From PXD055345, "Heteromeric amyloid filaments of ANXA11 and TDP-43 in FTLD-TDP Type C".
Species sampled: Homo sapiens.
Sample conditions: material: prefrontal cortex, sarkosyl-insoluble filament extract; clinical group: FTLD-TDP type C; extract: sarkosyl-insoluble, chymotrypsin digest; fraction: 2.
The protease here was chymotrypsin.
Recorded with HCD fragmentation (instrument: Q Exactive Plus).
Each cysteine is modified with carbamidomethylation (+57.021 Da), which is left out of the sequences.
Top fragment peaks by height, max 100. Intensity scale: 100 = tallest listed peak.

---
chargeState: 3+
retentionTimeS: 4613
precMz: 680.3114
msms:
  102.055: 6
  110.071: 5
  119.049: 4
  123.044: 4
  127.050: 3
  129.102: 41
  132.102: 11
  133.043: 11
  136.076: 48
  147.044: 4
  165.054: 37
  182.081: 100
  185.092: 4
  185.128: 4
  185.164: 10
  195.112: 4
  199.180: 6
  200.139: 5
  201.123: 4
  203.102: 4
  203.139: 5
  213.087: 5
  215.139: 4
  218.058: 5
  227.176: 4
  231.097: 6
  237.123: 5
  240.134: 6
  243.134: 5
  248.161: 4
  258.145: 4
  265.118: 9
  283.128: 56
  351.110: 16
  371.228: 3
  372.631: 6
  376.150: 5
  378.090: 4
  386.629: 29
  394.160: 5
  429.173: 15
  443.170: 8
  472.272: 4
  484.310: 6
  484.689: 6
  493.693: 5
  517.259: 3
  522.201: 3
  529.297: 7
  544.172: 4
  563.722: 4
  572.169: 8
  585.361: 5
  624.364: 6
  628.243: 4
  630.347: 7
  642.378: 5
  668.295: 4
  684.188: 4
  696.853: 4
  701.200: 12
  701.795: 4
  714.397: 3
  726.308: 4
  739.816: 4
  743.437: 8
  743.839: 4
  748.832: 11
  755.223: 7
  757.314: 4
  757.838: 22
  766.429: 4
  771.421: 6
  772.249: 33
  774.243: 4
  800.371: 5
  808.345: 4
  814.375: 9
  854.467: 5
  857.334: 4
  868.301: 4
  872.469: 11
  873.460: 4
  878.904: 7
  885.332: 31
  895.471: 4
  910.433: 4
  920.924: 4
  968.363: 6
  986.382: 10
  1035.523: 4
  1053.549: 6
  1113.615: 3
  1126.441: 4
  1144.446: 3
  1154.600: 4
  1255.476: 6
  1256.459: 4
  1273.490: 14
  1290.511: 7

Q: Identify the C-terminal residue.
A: Tyrosine, written Y.

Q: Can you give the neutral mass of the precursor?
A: 2037.912 Da, from (m/z − 1.00728) × 3.

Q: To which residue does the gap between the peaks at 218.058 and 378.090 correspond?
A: Gap of 160.032 observed, consistent with residue mass 160.031 for cysteine (C) with carbamidomethylation.

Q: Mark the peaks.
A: 182.08 = y1 +Y, 283.13 = y2 +T, 766.43 = y6, 895.47 = y7 +E, 1053.55 = y9 +GT, 1154.60 = y10 +T, 218.06 = b2 +CG, 378.09 = b3 +C, 572.17 = b5 +GH, 351.11 = b6^2+ +E, 772.25 = b7 +A, 386.63 = b7^2+, 885.33 = b8 +L, 443.17 = b8^2+, 986.38 = b9 +T, 493.69 = b9^2+, 522.20 = b10^2+ +G, 1144.45 = b11 +T, 1273.49 = b12 +E, 757.84 = b14^2+ +KL, 814.38 = b15^2+ +I, 878.90 = b16^2+ +E, 265.12 = y2-H2O, 394.16 = y3-H2O, 1035.52 = y9-H2O, 968.36 = b9-H2O, 484.69 = b9-H2O^2+, 1126.44 = b11-H2O, 563.72 = b11-H2O^2+, 1255.48 = b12-H2O, 628.24 = b12-H2O^2+, 748.83 = b14-H2O^2+, 920.92 = b17-NH3^2+, 133.04 = a1, 544.17 = a5, 857.33 = a8, 185.13 = int. AL, 199.18 = int. LI-CO, 203.10 = int. TE-CO, 213.09 = int. TE-H2O, 215.14 = int. LT, 227.18 = int. LI, 231.10 = int. TE, 240.13 = int. EK-H2O, 243.13 = int. IE, 258.15 = int. EK, 371.23 = int. EKL, 472.27 = int. TEKL, 484.31 = int. EKLI, 102.06 = Imm-E, 110.07 = Imm-H, 136.08 = Imm-Y

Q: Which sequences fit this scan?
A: {"CGCGHEALTGTEKLIETY": "99%"}

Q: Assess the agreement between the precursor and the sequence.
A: Theoretical m/z = 680.3118, thus error = -0.6 ppm.